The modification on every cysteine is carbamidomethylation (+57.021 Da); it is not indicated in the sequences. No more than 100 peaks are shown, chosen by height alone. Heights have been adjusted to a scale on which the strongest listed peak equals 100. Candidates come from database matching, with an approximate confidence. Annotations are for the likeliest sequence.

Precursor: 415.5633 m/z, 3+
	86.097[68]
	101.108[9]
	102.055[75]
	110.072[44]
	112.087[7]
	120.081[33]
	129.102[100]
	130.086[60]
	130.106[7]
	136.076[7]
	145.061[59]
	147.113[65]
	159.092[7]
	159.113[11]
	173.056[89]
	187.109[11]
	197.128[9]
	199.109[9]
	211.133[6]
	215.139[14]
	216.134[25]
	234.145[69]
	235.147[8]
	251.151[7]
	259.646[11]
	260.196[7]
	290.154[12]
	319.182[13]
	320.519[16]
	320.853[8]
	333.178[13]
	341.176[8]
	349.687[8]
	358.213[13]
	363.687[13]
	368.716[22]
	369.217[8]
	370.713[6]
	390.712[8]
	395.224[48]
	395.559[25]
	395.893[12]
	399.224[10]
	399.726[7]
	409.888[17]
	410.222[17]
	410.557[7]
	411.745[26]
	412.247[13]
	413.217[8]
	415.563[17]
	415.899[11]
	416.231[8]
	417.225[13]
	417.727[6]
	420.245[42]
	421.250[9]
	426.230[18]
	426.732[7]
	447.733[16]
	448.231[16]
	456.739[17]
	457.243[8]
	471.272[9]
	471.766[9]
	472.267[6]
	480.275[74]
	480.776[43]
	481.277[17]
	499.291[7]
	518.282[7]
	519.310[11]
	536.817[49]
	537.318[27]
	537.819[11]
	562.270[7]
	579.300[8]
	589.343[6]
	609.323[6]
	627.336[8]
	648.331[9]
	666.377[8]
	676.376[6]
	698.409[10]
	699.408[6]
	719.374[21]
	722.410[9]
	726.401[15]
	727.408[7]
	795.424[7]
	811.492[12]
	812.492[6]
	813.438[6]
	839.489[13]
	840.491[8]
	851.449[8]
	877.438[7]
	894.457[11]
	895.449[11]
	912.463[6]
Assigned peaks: y1-H2O 129.102; b1 173.056; E immonium 102.055; y8++ 480.275; y2 234.145; L/I immonium 86.097; y1 147.113; y1-NH3 130.086; a1 145.061; y9++ 536.817; H immonium 110.072; y8++ isotope 480.776; y4 420.245; F immonium 120.081; y9++ isotope 537.318; y7++ 411.745; y2-H2O 216.134; p+++ 415.563; b7++ 456.739; y8++ 2nd isotope 481.277; p-NH3+++ isotope 410.222; p-NH3+++ 409.888; b7-H2O++ isotope 448.231; y8+++ 320.519; b7-H2O++ 447.733; y7++ isotope 412.247; y9+++ 358.213; b5++ 363.687; b4++ 290.154; y9++ 2nd isotope 537.819; b7-NH3 895.449; b7-H2O 894.457; p+++ isotope 415.899; y5 519.310; internal VS 187.109; internal VS-CO 159.113; y8-H2O++ 471.272; y4 isotope 421.250; K immonium 101.108; y8-NH3++ 471.766; b6++ 413.217; p+++ 2nd isotope 416.231; b7++ isotope 457.243; b4 579.300; y6 666.377; y8+++ isotope 320.853; y2 isotope 235.147; R-NH3 immonium 112.087; y1-H2O isotope 130.106; b4-NH3 562.270; p-NH3+++ 2nd isotope 410.557; internal LH 251.151; b7 912.463; y8-NH3++ isotope 472.267
Candidate sequences:
#1 (carb)-ELHRFVSVSK	near certain, 99%
Mass error: +0.6 ppm
Matched intensity: 73%
Bonds covered: 9 of 9
From protein: Protein YIF1A (YIF1A, O95070)
Position in protein: 81-90
Taxon: Homo sapiens

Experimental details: The sample was sourced from Homo sapiens. Sample conditions: strain: U2OS; treatment: hydroxyurea; time: 24 h; extract: His10-SUMO-2 conjugate purification (denaturing). The protease used was trypsin. These are HCD spectra.